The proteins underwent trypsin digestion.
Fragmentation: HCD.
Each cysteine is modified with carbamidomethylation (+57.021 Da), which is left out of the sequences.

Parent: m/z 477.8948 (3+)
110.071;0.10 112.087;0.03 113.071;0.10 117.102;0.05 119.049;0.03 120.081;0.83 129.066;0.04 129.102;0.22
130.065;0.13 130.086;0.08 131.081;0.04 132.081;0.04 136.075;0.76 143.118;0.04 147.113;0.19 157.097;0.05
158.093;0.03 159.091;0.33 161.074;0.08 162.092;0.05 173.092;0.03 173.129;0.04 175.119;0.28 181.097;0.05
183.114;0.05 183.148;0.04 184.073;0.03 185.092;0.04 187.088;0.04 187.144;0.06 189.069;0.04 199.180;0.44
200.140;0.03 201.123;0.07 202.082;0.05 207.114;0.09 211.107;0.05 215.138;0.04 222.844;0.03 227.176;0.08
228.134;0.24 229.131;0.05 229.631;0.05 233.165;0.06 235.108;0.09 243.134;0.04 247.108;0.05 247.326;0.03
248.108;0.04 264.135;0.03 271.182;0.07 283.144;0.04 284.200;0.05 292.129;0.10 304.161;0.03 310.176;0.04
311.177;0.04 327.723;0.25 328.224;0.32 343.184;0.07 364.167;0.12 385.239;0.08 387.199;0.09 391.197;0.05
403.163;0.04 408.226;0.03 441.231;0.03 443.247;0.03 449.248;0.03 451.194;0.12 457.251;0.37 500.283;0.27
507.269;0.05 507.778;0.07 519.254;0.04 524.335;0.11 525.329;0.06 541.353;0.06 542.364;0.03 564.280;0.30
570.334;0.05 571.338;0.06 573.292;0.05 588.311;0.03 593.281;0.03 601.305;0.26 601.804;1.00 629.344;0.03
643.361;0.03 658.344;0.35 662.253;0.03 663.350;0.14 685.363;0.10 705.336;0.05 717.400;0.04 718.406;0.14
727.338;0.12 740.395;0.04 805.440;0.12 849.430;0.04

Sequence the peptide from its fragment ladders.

Given a precursor m/z of 477.8948 and a charge of 3+, the neutral mass equals 1430.663 Da.

y ions read from the C-terminal end; the starting point is water plus a proton (19.018):
y1 175.119: +156.101 = R
y2 304.161: +129.042 = E
y3 451.194: +147.033 = M(+15.99)
y4 564.280: +113.086 = L/I
y5 727.338: +163.058 = Y
MH+ - last y ion: 704.33 = an unassigned stretch

In the b series, reading runs from the N-terminus and begins at a proton (1.007):
b2 228.134: +227.127 = maybe A + R, or L/I + N, or Q + V; order not shown
b3 391.197: +163.063 = Y
b4 519.254: +128.057 = Q
b5 705.336: +186.082 = W

Reading, N- to C-terminus: [227.127 Da]YQWYLM[Oxidation]ER (unresolved stretches are given as masses). Any L could be I.

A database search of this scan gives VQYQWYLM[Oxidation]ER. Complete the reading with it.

227.127: VQ, 227.127 by calculation
Its calculated mass is 1430.665 Da, and the precursor gives 1430.663.

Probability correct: 0.99
Explained peaks: imm(Y) (136.075) | imm(W) (159.091) | y4 (564.280) | y1 (175.119) | y4-CH4SO (500.283) | b2 (228.134) | y5-CH4SO (663.350) | y3 (451.194) | y5 (727.338) | y3-CH4SO (387.199) | b5 (705.336) | b3 (391.197) | b2-NH3 (211.107) | b4 (519.254) | y6-CH4SO (849.430) | y1-NH3 (158.093) | imm(R-NH3) (112.087) | a2 (200.140) | y2 (304.161)